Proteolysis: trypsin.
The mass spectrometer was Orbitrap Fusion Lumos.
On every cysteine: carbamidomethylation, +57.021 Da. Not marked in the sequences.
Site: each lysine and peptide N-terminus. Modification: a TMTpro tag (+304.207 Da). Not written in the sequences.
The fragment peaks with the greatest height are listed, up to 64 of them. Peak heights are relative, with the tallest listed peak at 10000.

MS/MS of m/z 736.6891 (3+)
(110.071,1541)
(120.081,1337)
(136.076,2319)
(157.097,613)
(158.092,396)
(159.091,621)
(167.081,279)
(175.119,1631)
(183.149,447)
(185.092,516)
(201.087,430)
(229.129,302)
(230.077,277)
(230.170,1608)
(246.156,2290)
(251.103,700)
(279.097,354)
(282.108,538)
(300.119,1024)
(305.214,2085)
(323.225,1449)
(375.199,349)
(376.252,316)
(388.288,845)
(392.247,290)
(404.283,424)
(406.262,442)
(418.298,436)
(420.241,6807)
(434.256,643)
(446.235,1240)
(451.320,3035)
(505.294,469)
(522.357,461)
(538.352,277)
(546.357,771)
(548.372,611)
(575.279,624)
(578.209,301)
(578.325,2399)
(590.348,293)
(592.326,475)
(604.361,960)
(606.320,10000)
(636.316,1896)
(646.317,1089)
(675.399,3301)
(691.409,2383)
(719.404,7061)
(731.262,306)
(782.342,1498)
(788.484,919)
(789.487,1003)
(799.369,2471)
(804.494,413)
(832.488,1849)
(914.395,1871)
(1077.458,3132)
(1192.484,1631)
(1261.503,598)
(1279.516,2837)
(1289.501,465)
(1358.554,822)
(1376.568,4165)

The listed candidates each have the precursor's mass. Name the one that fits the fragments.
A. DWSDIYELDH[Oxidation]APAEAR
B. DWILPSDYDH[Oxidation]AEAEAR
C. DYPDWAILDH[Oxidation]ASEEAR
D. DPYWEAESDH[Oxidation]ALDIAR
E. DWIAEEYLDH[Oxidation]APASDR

It's B: DWILPSDYDH[Oxidation]AEAEAR. The counts of b and y ions that match are 6 for A, 16 for B, 4 for C, 3 for D and 4 for E.

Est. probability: 0.90
Fragment matches:
m/z 110.071: H immonium
m/z 136.076: Y immonium
m/z 157.097: int. PS-CO
m/z 158.092: y1-NH3
m/z 159.091: W immonium
m/z 167.081: int. PS-H2O
m/z 175.119: y1
m/z 185.092: int. PS
m/z 201.087: int. AE
m/z 229.129: y2-NH3
m/z 246.156: y2
m/z 251.103: int. DY-CO
m/z 279.097: int. DY
m/z 282.108: int. PSD-H2O
m/z 300.119: int. PSD
m/z 305.214: cleaved tag
m/z 375.199: y3
m/z 392.247: a1
m/z 420.241: b1
m/z 446.235: y4
m/z 575.279: y5
m/z 578.209: int. PSDYD
m/z 578.325: a2
m/z 606.320: b2
m/z 646.317: y6
m/z 691.409: a3
m/z 719.404: b3
m/z 731.262: int. PSDYDH[Oxidation]
m/z 782.342: y7-NH3
m/z 799.369: y7
m/z 804.494: a4
m/z 832.488: b4
m/z 914.395: y8
m/z 1077.458: y9
m/z 1192.484: y10
m/z 1261.503: y11-H2O
m/z 1279.516: y11
m/z 1358.554: y12-H2O
m/z 1376.568: y12